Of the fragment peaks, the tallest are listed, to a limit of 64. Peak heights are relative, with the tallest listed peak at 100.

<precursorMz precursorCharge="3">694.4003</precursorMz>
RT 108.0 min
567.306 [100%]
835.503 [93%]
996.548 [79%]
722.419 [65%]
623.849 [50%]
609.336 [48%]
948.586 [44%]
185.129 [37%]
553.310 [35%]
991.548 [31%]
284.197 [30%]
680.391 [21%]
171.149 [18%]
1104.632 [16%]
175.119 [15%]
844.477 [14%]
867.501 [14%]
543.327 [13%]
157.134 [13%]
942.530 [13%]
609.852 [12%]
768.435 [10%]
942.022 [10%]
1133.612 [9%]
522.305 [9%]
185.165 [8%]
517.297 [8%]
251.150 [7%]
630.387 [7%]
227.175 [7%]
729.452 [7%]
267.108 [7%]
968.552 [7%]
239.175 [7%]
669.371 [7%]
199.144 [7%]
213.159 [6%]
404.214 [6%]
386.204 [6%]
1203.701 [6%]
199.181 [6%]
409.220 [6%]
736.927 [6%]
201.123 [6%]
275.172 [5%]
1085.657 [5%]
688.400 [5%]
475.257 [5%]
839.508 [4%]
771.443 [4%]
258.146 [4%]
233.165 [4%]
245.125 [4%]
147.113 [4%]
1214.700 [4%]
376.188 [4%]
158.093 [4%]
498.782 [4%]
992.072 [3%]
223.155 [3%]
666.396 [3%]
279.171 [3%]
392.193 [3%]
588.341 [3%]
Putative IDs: {"VVGQREVVEHLLISLFSR": 0.99}
Modifications: none | Calculated mass: 2080.1793 Da | Precursor mass error: -0.1 ppm | Explained intensity: 71% | Bond coverage: 13 of 17 | From protein: ATPase, AAA family (MXAN_6610, Q1CXZ5) | Residues: 40-57
Annotated peaks:
567.306 [100%] "b10^2+"
835.503 [93%] "y7"
996.548 [79%] "b9"
722.419 [65%] "y6"
623.849 [50%] "b11^2+"
609.336 [48%] "y5"
948.586 [44%] "y8"
185.129 [37%] "?"
553.310 [35%] "?"
991.548 [31%] "?"
284.197 [30%] "?"
680.391 [21%] "b12^2+"
171.149 [18%] "a2"
1104.632 [16%] "?"
175.119 [15%] "y1"
844.477 [14%] "?"
867.501 [14%] "b8"
543.327 [13%] "y9^2+"
157.134 [13%] "?"
942.530 [13%] "y16^2+ isotope"
609.852 [12%] "?"
768.435 [10%] "b7"
942.022 [10%] "y16^2+"
1133.612 [9%] "b10"
522.305 [9%] "y4"
185.165 [8%] "?"
517.297 [8%] "?"
251.150 [7%] "int. HL"
630.387 [7%] "?"
227.175 [7%] "int. LL"
729.452 [7%] "?"
267.108 [7%] "int. EH"
968.552 [7%] "a9"
239.175 [7%] "?"
669.371 [7%] "b6"
199.144 [7%] "b2"
213.159 [6%] "?"
404.214 [6%] "?"
386.204 [6%] "?"
1203.701 [6%] "?"
199.181 [6%] "int. LL-CO"
409.220 [6%] "y3"
736.927 [6%] "b13^2+"
201.123 [6%] "int. IS"
275.172 [5%] "?"
1085.657 [5%] "y9"
688.400 [5%] "parent-H2O^3+"
475.257 [5%] "?"
839.508 [4%] "a8"
771.443 [4%] "y13^2+"
258.146 [4%] "?"
233.165 [4%] "?"
245.125 [4%] "y2-NH3"
147.113 [4%] "?"
1214.700 [4%] "y10"
376.188 [4%] "?"
158.093 [4%] "y1-NH3"
498.782 [4%] "b9^2+"
992.072 [3%] "?"
223.155 [3%] "int. HL-CO"
666.396 [3%] "?"
279.171 [3%] "?"
392.193 [3%] "y3-NH3"
588.341 [3%] "?"

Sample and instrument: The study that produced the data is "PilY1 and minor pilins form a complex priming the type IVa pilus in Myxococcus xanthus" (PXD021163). The sample was obtained from Myxococcus xanthus DK 1622. Conditions of this sample: strain: DK1622 derivative. Peptides were produced with trypsin as the protease. For these measurements the instrument was Q Exactive.